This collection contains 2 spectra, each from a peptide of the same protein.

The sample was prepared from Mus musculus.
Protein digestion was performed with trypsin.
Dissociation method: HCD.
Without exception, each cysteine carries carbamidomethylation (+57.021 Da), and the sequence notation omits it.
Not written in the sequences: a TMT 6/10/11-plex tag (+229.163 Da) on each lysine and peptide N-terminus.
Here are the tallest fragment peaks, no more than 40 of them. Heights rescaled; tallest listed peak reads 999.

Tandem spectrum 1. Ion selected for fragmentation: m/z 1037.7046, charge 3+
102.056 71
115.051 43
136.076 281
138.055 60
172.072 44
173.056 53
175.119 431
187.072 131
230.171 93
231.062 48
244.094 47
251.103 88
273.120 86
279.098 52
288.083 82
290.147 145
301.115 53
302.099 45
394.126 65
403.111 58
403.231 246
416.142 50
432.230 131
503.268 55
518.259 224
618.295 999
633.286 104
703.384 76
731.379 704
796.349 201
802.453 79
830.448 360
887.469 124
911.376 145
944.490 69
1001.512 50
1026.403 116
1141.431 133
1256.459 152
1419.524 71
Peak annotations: 102.056 (immonium E) | 115.051 (internal GG) | 136.076 (immonium Y) | 172.072 (internal GGG) | 173.056 (internal DG) | 175.119 (y1) | 187.072 (internal DA) | 230.171 (intact tag) | 231.062 (internal DD) | 244.094 (internal GGE) | 273.120 (y2-NH3) | 288.083 (internal DGD) | 290.147 (y2) | 301.115 (internal GGGE) | 302.099 (internal DAD) | 403.111 (internal DGDD) | 403.231 (y3) | 432.230 (b2) | 503.268 (b3) | 518.259 (y4) | 618.295 (b4) | 633.286 (y5) | 703.384 (a5) | 731.379 (b5) | 802.453 (a6) | 830.448 (b6) | 887.469 (b7) | 944.490 (b8) | 1001.512 (b9)
Plausible peptides:
* SDADLVGGGEDGDDY(ph)DDDDY(ph)DDIDR (confidence 99%)

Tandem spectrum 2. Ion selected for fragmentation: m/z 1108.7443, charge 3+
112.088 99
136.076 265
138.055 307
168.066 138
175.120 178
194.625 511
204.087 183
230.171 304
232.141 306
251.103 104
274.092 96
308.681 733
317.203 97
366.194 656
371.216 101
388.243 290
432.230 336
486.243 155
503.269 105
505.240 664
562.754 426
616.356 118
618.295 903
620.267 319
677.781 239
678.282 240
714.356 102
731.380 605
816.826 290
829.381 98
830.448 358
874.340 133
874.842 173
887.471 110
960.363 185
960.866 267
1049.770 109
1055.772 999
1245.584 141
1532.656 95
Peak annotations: 112.088 (immonium R-NH3) | 136.076 (immonium Y) | 175.120 (y1) | 194.625 (y3++) | 230.171 (intact tag) | 232.141 (y2) | 308.681 (y5++) | 317.203 (b1) | 366.194 (y6++) | 371.216 (y3-NH3) | 388.243 (y3) | 432.230 (b2) | 486.243 (y4-NH3) | 503.269 (b3) | 616.356 (y5) | 618.295 (b4) | 714.356 (y6-NH3) | 731.380 (b5) | 829.381 (y7-NH3) | 830.448 (b6) | 887.471 (b7) | 1245.584 (b11) | 1532.656 (b14)
Plausible peptides:
* SDADLVGGGEDGDDY(ph)DDDDY(ph)DDIDRGR (confidence 99%)

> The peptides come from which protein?
Receptor-type tyrosine-protein phosphatase zeta (Ptprz1, B9EKR1).